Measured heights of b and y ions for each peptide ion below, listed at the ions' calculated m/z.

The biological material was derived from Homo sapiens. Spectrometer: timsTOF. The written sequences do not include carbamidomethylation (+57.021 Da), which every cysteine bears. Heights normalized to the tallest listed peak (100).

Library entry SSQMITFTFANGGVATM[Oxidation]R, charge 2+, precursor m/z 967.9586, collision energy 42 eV
mz:434.170 ab:31 <b4>
mz:494.239 ab:58 <y4>
mz:547.254 ab:100 <b5>
mz:648.302 ab:84 <b6>
mz:650.329 ab:50 <y6>
mz:707.350 ab:62 <y7>
mz:795.371 ab:67 <b7>
mz:821.393 ab:61 <y8>
mz:892.431 ab:41 <y9>
mz:1039.499 ab:50 <y10>
mz:1114.524 ab:37 <b10>
mz:1140.547 ab:44 <y11>
mz:1287.615 ab:21 <y12>
mz:1388.663 ab:25 <y13>
mz:1501.747 ab:24 <y14>
mz:1613.763 ab:66 <b16>

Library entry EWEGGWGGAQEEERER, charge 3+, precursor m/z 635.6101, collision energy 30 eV
mz:316.129 ab:33 <b2>
mz:424.199 ab:40 <y6++>
mz:445.172 ab:17 <b3>
mz:488.228 ab:21 <y7++>
mz:523.747 ab:18 <y8++>
mz:552.257 ab:28 <y9++>
mz:580.768 ab:73 <y10++>
mz:589.305 ab:22 <y4>
mz:673.808 ab:90 <y11++>
mz:702.319 ab:23 <y12++>
mz:718.348 ab:25 <y5>
mz:730.829 ab:100 <y13++>
mz:745.294 ab:12 <b6>
mz:795.351 ab:73 <y14++>
mz:802.315 ab:14 <b7>
mz:847.390 ab:18 <y6>
mz:975.449 ab:12 <y7>

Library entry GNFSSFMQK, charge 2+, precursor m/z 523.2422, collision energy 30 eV
mz:275.171 ab:12 <y2>
mz:319.140 ab:13 <b3>
mz:406.172 ab:7 <b4>
mz:406.212 ab:12 <y3>
mz:553.280 ab:21 <y4>
mz:640.273 ab:10 <b6>
mz:640.312 ab:97 <y5>
mz:727.344 ab:59 <y6>
mz:874.413 ab:100 <y7>